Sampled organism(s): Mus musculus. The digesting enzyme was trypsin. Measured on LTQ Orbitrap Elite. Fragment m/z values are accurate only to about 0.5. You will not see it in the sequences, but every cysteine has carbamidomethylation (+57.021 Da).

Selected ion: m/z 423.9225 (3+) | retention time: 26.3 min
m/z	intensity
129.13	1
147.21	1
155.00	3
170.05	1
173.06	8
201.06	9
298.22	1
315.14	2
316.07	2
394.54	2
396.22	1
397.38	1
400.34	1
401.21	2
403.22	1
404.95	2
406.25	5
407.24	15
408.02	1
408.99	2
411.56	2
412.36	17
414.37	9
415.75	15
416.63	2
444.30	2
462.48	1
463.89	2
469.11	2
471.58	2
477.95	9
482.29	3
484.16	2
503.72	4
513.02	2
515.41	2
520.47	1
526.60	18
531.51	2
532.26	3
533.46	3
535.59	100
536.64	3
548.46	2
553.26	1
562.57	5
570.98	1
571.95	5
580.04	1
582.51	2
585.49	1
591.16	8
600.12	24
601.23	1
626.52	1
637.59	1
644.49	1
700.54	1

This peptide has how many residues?
11 amino acid residues.

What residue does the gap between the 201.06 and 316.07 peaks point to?
The difference is 115.01, which corresponds to aspartate (D), residue mass 115.03.

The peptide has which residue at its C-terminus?
K (lysine).

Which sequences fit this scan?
{"AEDLLRKPTVK": 0.99}

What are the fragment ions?
  444.30 y4
  477.95 y8 2+
  535.59 y9 2+
  600.12 y10 2+
  201.06 b2
  316.07 b3
  562.57 b10 2+
  412.36 y7-H2O 2+
  526.60 y9-H2O 2+
  173.06 a2

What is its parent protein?
Myosin-binding protein C, slow-type (Mybpc1, A0A571BEN1), residues 70 to 80.

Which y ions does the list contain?
y4, y8, y9 and y10.